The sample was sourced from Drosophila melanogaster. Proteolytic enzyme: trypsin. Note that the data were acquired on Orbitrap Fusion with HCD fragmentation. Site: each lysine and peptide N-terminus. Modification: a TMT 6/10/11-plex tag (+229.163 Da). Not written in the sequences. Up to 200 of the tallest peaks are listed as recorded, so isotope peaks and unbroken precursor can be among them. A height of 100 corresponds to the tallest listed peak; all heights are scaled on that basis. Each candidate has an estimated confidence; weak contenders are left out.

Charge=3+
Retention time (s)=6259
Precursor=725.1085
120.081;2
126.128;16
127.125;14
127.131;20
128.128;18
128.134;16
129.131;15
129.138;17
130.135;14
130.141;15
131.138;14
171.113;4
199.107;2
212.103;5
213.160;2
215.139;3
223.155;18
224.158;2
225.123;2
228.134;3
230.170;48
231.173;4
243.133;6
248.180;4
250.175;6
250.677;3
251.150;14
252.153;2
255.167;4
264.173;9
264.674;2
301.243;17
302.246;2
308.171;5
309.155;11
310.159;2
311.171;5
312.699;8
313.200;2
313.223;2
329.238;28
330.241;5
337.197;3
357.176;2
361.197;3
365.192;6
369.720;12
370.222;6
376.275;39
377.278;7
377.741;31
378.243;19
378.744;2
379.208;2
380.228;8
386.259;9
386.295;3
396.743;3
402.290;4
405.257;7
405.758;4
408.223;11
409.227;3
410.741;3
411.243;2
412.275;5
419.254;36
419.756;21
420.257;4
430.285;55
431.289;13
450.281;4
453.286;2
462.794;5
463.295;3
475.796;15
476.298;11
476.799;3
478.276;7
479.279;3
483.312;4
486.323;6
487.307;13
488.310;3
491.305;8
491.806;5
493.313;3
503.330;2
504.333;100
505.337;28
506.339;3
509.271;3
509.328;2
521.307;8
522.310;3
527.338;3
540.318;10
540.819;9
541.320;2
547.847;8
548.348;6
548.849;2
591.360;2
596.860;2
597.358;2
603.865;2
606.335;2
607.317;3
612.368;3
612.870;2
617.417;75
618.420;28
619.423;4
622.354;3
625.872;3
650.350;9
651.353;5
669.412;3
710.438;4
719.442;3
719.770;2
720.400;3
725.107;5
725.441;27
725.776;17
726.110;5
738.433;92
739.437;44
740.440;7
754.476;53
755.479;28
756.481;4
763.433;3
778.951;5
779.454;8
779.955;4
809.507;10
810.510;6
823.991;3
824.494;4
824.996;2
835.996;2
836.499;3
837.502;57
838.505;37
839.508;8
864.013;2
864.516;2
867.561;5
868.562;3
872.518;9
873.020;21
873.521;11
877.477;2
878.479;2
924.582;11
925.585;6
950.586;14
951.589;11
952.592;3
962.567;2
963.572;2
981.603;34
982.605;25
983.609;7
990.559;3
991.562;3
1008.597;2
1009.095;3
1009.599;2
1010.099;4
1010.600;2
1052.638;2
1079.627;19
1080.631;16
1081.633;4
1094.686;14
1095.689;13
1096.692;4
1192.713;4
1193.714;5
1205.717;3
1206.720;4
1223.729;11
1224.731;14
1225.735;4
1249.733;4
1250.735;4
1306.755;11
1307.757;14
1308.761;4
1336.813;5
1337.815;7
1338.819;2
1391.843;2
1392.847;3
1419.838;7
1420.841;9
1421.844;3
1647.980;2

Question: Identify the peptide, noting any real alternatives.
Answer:
1) VTPPNVIELGGIHIQK, probability 0.99

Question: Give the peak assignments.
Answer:
* 376.275 = y1+
* 504.333 = y2+
* 617.417 = y3+
* 754.476 = y4+
* 377.741 = y4++
* 867.561 = y5+
* 924.582 = y6+
* 462.794 = y6++
* 981.603 = y7+
* 491.305 = y7++
* 1094.686 = y8+
* 547.847 = y8++
* 1223.729 = y9+
* 612.368 = y9++
* 1336.813 = y10+
* 823.991 = y13++
* 872.518 = y14++
* 329.238 = b1+
* 430.285 = b2+
* 527.338 = b3+
* 738.433 = b5+
* 837.502 = b6+
* 950.586 = b7+
* 1079.627 = b8+
* 1192.713 = b9+
* 1249.733 = b10+
* 1306.755 = b11+
* 1419.838 = b12+
* 778.951 = b13++
* 486.323 = y2-H2O+
* 487.307 = y2-NH3+
* 1205.717 = y9-H2O+
* 864.013 = y14-NH3++
* 412.275 = b2-H2O+
* 509.328 = b3-H2O+
* 301.243 = a1+
* 402.290 = a2+
* 710.438 = a5+
* 809.507 = a6+
* 1391.843 = a12+
* 725.107 = p+++
* 171.113 = internal LG
* 199.107 = internal TP
* 212.103 = internal PN
* 213.160 = internal VI
* 215.139 = internal IE-CO
* 223.155 = internal IH-CO
* 225.123 = internal IE-H2O
* 228.134 = internal LGG
* 243.133 = internal IE
* 251.150 = internal IH
* 308.171 = internal GIH
* 309.155 = internal PPN
* 311.171 = internal PNV
* 357.176 = internal ELGG
* 365.192 = internal GGIH
* 379.208 = internal HIQ
* 408.223 = internal PPNV
* 521.307 = internal PPNVI
* 650.350 = internal PPNVIE
* 230.170 = whole tag
* 126.128 = tag reporter
* 127.125 = tag reporter
* 127.131 = tag reporter
* 128.128 = tag reporter
* 128.134 = tag reporter
* 129.131 = tag reporter
* 129.138 = tag reporter
* 130.135 = tag reporter
* 130.141 = tag reporter
* 131.138 = tag reporter
* 224.158 = internal IH-CO 13C
* 231.173 = whole tag 13C
* 252.153 = internal IH 13C
* 302.246 = a1+ 13C
* 310.159 = internal PPN 13C
* 330.241 = b1+ 13C
* 377.278 = y1+ 13C
* 378.243 = y4++ 13C
* 378.744 = y4++ 13C2
* 409.227 = internal PPNV 13C
* 431.289 = b2+ 13C
* 463.295 = y6++ 13C
* 488.310 = y2-NH3+ 13C
* 491.806 = y7++ 13C
* 505.337 = y2+ 13C
* 506.339 = y2+ 13C2
* 522.310 = internal PPNVI 13C
* 548.348 = y8++ 13C
* 548.849 = y8++ 13C2
* 612.870 = y9++ 13C
* 618.420 = y3+ 13C
* 619.423 = y3+ 13C2
* 651.353 = internal PPNVIE 13C
* 739.437 = b5+ 13C
* 740.440 = b5+ 13C2
* 755.479 = y4+ 13C
* 756.481 = y4+ 13C2
* 779.454 = b13++ 13C
* 779.955 = b13++ 13C2
* 810.510 = a6+ 13C
* 824.494 = y13++ 13C
* 824.996 = y13++ 13C2
* 838.505 = b6+ 13C
* 839.508 = b6+ 13C2
* 864.516 = y14-NH3++ 13C
* 868.562 = y5+ 13C
* 925.585 = y6+ 13C
* 951.589 = b7+ 13C
* 952.592 = b7+ 13C2
* 982.605 = y7+ 13C
* 983.609 = y7+ 13C2
* 1080.631 = b8+ 13C
* 1081.633 = b8+ 13C2
* 1095.689 = y8+ 13C
* 1096.692 = y8+ 13C2
* 1193.714 = b9+ 13C
* 1206.720 = y9-H2O+ 13C
* 1224.731 = y9+ 13C
* 1225.735 = y9+ 13C2
* 1250.735 = b10+ 13C
* 1307.757 = b11+ 13C
* 1308.761 = b11+ 13C2
* 1337.815 = y10+ 13C
* 1338.819 = y10+ 13C2
* 1392.847 = a12+ 13C
* 1420.841 = b12+ 13C
* 1421.844 = b12+ 13C2

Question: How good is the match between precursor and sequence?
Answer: Theoretical m/z 725.1085; mass error 0.0 ppm.